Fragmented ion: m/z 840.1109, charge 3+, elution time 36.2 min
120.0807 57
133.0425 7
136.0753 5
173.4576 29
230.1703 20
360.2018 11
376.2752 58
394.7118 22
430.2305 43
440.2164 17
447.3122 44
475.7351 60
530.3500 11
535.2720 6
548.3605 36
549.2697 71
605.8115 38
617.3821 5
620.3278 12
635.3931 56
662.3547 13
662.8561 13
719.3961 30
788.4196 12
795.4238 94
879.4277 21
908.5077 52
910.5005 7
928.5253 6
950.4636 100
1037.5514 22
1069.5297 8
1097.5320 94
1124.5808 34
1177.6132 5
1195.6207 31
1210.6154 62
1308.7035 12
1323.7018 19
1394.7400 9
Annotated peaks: y1 376.28 | y2 447.31 | y3 548.36 | y4 635.39 | y5 795.42 | y6 908.51 | y7 1037.55 | y8 1124.58 | y9 1195.62 | y10 1308.70 | b4 620.33 | b5 719.40 | b6 879.43 | b7 950.46 | b8 1097.53 | b9 1210.62 | b10 1323.70 | b11 1394.74 | y3-H2O 530.35 | y4-H2O 617.38 | y9-H2O 1177.61 | F immonium 120.08 | C(cam) immonium 133.04 | cleaved tag 230.17
Sequence: [TMT6plex]-TGTMVC[Carbamidomethyl]AFLIASEIC[Carbamidomethyl]STAK[TMT6plex]
ID confidence: 99%
Alternative assignments: n/a
Modified residues: a TMT 6/10/11-plex tag on the N-terminus, carbamidomethylation on C6, carbamidomethylation on C15 and a TMT 6/10/11-plex tag on K19; Formula: C103[13C]8H186N24[15N]2O33S3; Intensity explained: 71%; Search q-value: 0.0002; Order taken from the database: T1-M4

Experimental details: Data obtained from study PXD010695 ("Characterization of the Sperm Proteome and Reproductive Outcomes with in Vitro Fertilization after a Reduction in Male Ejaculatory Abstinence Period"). Biological source: Homo sapiens. Sample details: material: sperm from semen; clinical group: normal. Protein cleavage by trypsin. Acquisition details: instrument Orbitrap Fusion, fragmentation HCD.